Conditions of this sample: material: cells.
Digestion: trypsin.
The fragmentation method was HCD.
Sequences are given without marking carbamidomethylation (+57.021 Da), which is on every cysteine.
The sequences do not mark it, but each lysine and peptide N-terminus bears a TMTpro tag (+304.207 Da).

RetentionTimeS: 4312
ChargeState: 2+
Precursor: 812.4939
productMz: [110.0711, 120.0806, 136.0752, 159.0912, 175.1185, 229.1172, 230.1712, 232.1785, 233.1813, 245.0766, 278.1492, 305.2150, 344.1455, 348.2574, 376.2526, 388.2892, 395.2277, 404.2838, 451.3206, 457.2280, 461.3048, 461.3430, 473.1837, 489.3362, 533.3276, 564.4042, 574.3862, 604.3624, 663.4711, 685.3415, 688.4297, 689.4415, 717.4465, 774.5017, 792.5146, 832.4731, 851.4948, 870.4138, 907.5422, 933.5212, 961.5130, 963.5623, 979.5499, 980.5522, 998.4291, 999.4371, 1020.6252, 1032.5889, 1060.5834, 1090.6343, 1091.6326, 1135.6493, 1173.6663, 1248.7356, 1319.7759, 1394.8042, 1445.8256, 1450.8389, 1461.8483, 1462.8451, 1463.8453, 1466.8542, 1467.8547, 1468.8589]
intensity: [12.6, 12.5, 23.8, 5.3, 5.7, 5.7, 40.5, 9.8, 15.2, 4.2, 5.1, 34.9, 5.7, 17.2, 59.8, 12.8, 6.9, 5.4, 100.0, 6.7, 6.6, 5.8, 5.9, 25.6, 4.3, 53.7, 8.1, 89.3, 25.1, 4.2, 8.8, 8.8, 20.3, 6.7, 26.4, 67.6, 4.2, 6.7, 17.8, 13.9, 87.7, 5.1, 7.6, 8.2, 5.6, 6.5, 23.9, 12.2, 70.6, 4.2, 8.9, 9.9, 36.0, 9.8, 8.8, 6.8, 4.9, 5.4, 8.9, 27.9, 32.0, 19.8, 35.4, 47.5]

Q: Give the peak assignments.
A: 451.3206 y1 +K; 564.4042 y2 +I; 663.4711 y3 +V; 792.5146 y4 +E; 907.5422 y5 +D; 1020.6252 y6 +L; 1135.6493 y7 +D; 1248.7356 y8 +L; 376.2526 b1 +A; 489.3362 b2 +L; 604.3624 b3 +D; 717.4465 b4 +L; 832.4731 b5 +D; 961.5130 b6 +E; 1060.5834 b7 +V; 1173.6663 b8 +I; 774.5017 y4-H2O; 348.2574 a1; 461.3430 a2; 933.5212 a6; 1032.5889 a7; 229.1172 int LD; 245.0766 int DE; 344.1455 int DLD; 457.2280 int LDLD; 305.2150 whole tag

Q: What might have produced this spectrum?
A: ALDLDEVIK
Conf.: 99%
Alternative assignments: none in contention

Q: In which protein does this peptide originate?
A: Aldehyde dehydrogenase X, mitochondrial (ALDH1B1, P30837), residues 136 to 144.